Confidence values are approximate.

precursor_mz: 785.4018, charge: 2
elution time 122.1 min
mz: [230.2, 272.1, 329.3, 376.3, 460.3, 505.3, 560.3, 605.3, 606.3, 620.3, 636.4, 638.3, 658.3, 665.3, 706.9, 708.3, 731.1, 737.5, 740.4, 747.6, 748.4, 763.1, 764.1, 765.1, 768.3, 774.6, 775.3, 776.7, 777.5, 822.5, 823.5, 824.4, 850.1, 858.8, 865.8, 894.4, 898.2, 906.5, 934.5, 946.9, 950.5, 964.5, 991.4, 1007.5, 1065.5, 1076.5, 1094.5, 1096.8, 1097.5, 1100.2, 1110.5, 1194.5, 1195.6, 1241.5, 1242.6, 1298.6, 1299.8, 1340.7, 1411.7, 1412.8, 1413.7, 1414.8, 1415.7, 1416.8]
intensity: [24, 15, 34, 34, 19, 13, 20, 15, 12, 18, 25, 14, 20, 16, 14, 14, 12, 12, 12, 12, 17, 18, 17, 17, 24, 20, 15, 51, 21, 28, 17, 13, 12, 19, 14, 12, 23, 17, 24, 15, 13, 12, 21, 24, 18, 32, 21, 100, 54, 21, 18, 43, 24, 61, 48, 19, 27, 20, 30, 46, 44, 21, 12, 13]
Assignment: [TMT6plex]-VMC[Carbamidomethyl]QWMEK[TMT6plex] (99%)
PTMs: a TMT 6/10/11-plex tag on the N-terminus, carbamidomethylation on C3 and a TMT 6/10/11-plex tag on K8
Mass error: -1.8 ppm
Bond coverage: 7 of 7
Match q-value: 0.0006
Source protein: Glycoprotein integral membrane protein 1 (GINM1, Q9NU53)
Taxon: Homo sapiens
Observed mass: 1568.789 Da
Peak annotations:
b1: 329.3
y1: 376.3
b2: 460.3
y2: 505.3
b3: 620.3
y3: 636.4
b4: 748.4
parent-H2O++: 776.7
y4: 822.5
y4 isotope: 823.5
a5: 906.5
b5: 934.5
y5: 950.5
b6: 1065.5
y6: 1110.5
b7: 1194.5
b7 isotope: 1195.6
y7: 1241.5
y7 isotope: 1242.6

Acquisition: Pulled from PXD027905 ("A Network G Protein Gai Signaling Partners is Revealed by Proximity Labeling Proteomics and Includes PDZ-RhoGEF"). The sample is from Homo sapiens. Digestion enzyme: trypsin. The instrument in this experiment was Orbitrap Fusion; ions were fragmented by CID. MS2 resolution: low (0.5 m/z tolerance).